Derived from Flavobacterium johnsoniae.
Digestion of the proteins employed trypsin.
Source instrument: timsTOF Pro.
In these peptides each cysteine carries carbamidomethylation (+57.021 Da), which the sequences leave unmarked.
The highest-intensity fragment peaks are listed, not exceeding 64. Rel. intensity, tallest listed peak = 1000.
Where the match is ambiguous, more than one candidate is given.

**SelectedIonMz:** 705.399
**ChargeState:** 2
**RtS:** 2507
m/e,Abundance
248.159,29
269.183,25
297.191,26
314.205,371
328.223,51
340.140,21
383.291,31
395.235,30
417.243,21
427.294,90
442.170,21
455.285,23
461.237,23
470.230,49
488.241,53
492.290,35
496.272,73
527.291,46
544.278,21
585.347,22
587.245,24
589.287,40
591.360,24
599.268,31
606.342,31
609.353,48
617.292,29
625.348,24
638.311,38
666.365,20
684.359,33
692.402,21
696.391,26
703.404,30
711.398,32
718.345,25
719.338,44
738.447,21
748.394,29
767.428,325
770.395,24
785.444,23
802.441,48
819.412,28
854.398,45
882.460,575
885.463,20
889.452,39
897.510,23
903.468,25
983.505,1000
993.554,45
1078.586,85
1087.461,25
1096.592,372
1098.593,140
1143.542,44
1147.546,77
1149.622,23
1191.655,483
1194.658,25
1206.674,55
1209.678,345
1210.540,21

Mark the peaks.
248.16 → y2
314.21 → b3
328.22 → internal ILT
395.24 → y3
427.29 → b4
496.27 → y4
591.36 → y5-H2O
609.35 → y5
625.35 → b6-H2O
692.40 → y6-H2O
696.39 → prec-H2O²⁺
767.43 → y7
882.46 → y8
983.51 → y9
1078.59 → y10-H2O
1096.59 → y10
1191.66 → y11-H2O
1209.68 → y11

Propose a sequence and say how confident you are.
#1 TVILTDGTLTFTK - 99%

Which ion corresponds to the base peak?
It is y9 at m/z 983.505: the last 9 residues (TDGTLTFTK), charge 1+.

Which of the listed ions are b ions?
b3 and b4.